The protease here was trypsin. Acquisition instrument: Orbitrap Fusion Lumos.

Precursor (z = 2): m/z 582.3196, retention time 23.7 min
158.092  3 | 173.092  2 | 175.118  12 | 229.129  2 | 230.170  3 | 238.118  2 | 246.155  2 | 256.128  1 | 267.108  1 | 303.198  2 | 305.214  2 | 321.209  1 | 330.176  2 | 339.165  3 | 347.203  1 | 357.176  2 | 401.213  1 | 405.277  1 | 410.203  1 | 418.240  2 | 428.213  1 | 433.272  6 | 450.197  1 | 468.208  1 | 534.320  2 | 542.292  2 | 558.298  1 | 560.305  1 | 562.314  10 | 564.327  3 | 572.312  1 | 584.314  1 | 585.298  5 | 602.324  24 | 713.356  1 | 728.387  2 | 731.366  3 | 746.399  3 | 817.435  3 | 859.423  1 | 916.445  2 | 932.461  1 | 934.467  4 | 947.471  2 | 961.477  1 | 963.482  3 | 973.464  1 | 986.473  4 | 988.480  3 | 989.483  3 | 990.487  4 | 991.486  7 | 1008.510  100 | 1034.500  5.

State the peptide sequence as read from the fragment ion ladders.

With m/z 582.3196 and charge 2+, the precursor has a neutral mass of 1162.625 Da.

Stepping through the y ions from the C-terminus, beginning from water plus a proton (19.018):
y1 175.118: +156.100 = R
y2 246.155: +71.037 = A
y3 347.203: +101.048 = T
y4 418.240: +71.037 = A
y6 602.324: +184.084 = a gap that fits P + S (order open)
y7 731.366: +129.042 = E
Last y ion to MH+: 432.27 = Q with the terminal +304.21

b series, reading in from the N-terminus, initial value a proton (1.007):
b1 433.272: +432.265 = Q with the terminal +304.21
b2 562.314: +129.042 = E
b4 746.399: +184.085 = a gap that fits P + S (order open)
b5 817.435: +71.036 = A
Last b -> MH+ - H2O (whole peptide): 328.19 = a gap of unknown composition

That gives (+304.21)-QE<184.085>ATAR; these steps do not settle the rest.

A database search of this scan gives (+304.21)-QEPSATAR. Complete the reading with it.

- PS: calculated 184.085, observed 184.085
Calculated mass 1162.627 Da; observed 1162.625 Da.

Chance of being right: 99%
Ions assigned:
ion	m/z
y1	175.118
y2	246.155
y3	347.203
y4	418.240
y6	602.324
y7	731.366
b1	433.272
b2	562.314
b4	746.399
b5	817.435
y1-NH3	158.092
y2-NH3	229.129
y3-NH3	330.176
y4-NH3	401.213
y6-H2O	584.314
y6-NH3	585.298
y7-H2O	713.356
b4-H2O	728.387
a1	405.277
a2	534.320
internal PSA-H2O	238.118
internal PSA	256.128
internal PSAT	357.176
internal PSATA	428.213
tag ion	305.214